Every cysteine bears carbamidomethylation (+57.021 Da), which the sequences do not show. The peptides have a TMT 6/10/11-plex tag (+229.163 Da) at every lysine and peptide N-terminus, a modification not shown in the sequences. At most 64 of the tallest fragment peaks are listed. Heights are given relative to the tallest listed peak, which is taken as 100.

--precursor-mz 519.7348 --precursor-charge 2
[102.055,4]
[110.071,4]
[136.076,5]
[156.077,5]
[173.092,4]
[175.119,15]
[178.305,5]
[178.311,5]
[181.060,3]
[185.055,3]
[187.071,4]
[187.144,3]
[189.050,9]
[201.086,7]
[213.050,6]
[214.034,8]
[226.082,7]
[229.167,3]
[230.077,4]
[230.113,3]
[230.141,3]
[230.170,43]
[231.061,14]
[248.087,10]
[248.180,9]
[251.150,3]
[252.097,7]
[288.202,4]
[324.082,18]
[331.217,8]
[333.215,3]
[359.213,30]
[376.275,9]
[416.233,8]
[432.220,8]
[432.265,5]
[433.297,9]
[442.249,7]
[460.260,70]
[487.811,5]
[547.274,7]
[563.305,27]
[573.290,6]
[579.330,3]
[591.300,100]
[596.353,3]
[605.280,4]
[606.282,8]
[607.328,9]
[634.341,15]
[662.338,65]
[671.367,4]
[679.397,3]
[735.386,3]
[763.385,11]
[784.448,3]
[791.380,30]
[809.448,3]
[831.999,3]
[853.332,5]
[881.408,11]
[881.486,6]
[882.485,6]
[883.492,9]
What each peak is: 248.087: y2, 359.213: b1, 460.260: b2, 591.300: b3, 662.338: b4, 791.380: b5, 230.077: y2-18, 231.061: y2-17, 442.249: b2-18, 573.290: b3-18, 331.217: a1, 432.265: a2, 563.305: a3, 634.341: a4, 763.385: a5, 173.092: internal AE-28, 201.086: internal AE, 102.055: immonium E, 230.170: intact tag
Top candidate: ETMAEND
Probability correct: 90%
Theoretical neutral mass: 1037.4538 Da
Intensity explained: 63%
Bonds covered: 5 of 6
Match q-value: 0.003
Source protein: Kallikrein-1 (Klk1, P15947)
Location: 255-261
Residues whose order the peaks leave open: N6-D7

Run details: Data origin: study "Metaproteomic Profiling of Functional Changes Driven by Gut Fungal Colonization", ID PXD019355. Species sampled: Mus musculus. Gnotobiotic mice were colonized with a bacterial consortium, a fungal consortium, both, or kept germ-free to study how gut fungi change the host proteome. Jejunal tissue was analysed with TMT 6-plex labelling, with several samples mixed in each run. Sample conditions: material: jejunal tissue. Cleavage enzyme: trypsin. Fragmentation was carried out by HCD, with Orbitrap Fusion Lumos as the instrument.